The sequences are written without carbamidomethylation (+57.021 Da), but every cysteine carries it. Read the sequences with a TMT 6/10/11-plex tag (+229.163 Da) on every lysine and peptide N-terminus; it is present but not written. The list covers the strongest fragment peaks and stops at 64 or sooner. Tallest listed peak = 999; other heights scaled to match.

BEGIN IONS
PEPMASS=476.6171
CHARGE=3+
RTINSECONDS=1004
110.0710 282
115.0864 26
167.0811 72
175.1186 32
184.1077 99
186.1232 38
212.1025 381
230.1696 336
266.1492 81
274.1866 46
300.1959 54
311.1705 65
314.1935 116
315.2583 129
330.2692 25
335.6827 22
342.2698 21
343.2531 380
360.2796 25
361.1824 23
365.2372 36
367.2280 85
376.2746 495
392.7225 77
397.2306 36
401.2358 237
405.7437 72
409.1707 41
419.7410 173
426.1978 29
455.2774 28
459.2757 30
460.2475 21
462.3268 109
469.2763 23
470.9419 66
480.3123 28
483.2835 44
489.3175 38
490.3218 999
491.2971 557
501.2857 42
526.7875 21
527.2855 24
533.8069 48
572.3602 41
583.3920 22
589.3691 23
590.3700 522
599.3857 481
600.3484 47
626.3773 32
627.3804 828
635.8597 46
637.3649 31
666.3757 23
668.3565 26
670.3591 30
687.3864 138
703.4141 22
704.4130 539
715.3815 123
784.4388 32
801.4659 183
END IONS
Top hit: IFHPNVDK - 0.99
Modified residues: only the fixed ones
Monoisotopic mass: 1426.8338 Da
Matched intensity: 84%
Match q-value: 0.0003
Protein match: E2 ubiquitin-conjugating enzyme (CTHT_0013270, G0S1E1)
Position in protein: 76-83
Protein's organism: Chaetomium thermophilum
Measured neutral mass: 1426.829 Da
Residues the ladder does not order: none
Peak assignments: 110.0710 is immonium H; 184.1077 is internal-PN-CO; 212.1025 is internal-PN; 230.1696 is tag ion; 311.1705 is internal-PNV; 314.1935 is b3^2; 315.2583 is a1; 343.2531 is b1; 376.2746 is y1; 392.7225 is y5-NH3^2; 401.2358 is y5^2; 419.7410 is b5^2; 426.1978 is internal-PNVD; 462.3268 is a2; 469.2763 is b6^2; 470.9419 is precursor-NH3^3; 490.3218 is b2; 491.2971 is y2; 526.7875 is b7^2; 527.2855 is b7^2 isotope; 572.3602 is y3-H2O; 590.3700 is y3; 599.3857 is a3; 627.3804 is b3; 687.3864 is y4-NH3; 704.4130 is y4; 784.4388 is y5-NH3; 801.4659 is y5

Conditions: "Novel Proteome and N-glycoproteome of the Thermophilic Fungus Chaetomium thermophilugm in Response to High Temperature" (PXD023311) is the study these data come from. Taxonomy: Thermochaetoides thermophila. Recorded for this sample: strain: CGMCC 3.17990; material: mycelium; medium: CCM medium; time: 3 days growth; temperature: 30, 50 and 55 °C mixed in one TMT set; fraction: 12. Cleaved with trypsin. Note that the data were acquired on Q Exactive Plus with HCD fragmentation.